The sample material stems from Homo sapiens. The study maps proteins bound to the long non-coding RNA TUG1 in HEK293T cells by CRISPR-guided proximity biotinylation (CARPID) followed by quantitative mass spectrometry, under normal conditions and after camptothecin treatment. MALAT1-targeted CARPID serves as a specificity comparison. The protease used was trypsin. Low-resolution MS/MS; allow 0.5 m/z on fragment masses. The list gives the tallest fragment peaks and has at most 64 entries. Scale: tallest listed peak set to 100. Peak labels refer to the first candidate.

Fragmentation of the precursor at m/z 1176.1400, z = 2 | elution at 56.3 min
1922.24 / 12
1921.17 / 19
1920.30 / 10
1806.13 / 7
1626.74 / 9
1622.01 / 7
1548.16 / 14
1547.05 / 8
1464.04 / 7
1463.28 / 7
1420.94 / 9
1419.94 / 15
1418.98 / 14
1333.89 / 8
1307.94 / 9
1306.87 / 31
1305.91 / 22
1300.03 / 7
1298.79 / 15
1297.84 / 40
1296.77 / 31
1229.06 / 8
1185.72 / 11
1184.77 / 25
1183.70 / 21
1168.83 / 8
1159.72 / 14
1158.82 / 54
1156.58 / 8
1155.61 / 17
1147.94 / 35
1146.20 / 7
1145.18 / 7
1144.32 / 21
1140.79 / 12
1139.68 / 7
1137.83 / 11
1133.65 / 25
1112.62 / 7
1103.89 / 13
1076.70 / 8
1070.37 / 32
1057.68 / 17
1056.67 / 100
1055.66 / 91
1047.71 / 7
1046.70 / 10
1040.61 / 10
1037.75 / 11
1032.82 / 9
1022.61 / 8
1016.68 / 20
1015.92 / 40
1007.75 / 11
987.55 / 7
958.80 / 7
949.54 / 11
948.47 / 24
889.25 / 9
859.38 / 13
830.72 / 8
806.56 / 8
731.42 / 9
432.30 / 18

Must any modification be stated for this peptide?
Yes, it is modified: cyclisation to pyroglutamate on the N-terminus.

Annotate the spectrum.
y4 at 432.30, y7 +LAD at 731.42, y10 +PQV at 1055.66, y11 +L at 1168.83, y12 +H at 1305.91, y13 +L at 1418.98, y14 +Q at 1547.05, y19²⁺ at 1015.92, b10 at 1046.70, b11 +H at 1183.70, b12 +L at 1296.77, b10 13C at 1047.71, y13 13C at 1419.94

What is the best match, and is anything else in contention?
1. [Gln->pyro-Glu]-QPIPSEGLQLHLPQVLADAVSR [almost certain]